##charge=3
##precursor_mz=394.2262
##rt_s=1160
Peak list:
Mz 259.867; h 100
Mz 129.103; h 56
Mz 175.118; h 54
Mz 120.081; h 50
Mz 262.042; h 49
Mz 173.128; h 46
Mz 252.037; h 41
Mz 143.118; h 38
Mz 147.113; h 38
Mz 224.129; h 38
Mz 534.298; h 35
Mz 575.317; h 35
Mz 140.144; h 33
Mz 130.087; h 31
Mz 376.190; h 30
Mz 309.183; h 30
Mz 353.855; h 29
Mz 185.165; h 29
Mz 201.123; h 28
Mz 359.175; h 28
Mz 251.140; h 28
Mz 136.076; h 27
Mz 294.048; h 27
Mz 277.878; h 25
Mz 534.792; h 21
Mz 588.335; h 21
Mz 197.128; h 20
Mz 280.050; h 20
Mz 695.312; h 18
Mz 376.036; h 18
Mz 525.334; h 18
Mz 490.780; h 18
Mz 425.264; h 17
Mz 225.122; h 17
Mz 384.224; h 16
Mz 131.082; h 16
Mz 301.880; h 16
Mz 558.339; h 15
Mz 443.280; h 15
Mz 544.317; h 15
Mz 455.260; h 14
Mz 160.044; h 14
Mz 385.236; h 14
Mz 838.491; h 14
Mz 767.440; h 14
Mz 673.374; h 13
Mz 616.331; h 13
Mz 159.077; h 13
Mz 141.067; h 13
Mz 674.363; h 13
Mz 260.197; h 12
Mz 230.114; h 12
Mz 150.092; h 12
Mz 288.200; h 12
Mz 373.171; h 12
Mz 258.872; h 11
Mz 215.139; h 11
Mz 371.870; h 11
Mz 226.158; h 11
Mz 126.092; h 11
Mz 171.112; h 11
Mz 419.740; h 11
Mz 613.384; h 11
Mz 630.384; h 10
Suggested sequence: ISAAAHQELIK - 0.99
Monoisotopic mass: 1179.6612 Da | Error: -3.7 ppm | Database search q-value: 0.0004
Explained peaks:
ion	m/z
y1-18	129.10
y1-17	130.09
y1	147.11
a2	173.13
b2	201.12
y2	260.20
y6^2	384.22
y7^2	419.74
y8^2	455.26
y9^2	490.78
y10^2	534.30
y5	630.38
y6	767.44
y7	838.49

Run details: The protease here was trypsin. How were the spectra acquired? On LTQ Orbitrap Elite, using HCD.